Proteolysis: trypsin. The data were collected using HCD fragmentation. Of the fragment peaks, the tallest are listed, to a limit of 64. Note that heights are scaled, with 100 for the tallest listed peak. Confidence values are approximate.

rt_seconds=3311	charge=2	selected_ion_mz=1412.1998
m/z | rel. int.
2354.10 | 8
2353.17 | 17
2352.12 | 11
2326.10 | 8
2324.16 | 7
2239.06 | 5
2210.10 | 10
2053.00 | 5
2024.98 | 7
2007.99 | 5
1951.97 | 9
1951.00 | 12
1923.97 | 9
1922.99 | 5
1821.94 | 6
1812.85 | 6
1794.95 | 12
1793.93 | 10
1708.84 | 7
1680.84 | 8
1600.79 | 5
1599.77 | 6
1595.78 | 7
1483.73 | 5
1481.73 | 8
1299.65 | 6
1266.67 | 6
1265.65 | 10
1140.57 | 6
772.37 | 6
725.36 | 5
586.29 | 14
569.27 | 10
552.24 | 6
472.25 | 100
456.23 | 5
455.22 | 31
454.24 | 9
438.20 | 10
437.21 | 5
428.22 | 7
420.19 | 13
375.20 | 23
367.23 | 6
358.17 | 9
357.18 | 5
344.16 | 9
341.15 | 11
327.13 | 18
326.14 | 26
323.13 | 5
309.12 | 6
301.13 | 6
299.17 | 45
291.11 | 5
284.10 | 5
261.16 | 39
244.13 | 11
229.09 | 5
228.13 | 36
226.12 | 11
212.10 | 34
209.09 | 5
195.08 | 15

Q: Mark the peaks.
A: 472.25: y4, 299.17: b3, 261.16: y2, 228.13: b2, 212.10: NP internal, 455.22: y4-NH3, 326.14: NPN internal, 375.20: y3, 327.13: PDN internal, 586.29: y5, 1794.95: a17 13C, 1951.00: b18, 2352.12: b21, 244.13: y2-NH3, 1265.65: b11, 1793.93: a17, 569.27: y5-NH3, 358.17: y3-NH3, 454.24: y4-H2O, 1481.73: b13, 1708.84: b16, 428.22: NALE internal, 2324.16: a21, 1595.78: b15, 301.13: WN internal, 772.37: y6, 1821.94: b17, 1922.99: a18, 2053.00: y18-H2O, 229.09: NN internal

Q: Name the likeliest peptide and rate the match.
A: LNALEPDNRIESEGGLIETWNPNNK
How sure: high
Lower-ranked matches: -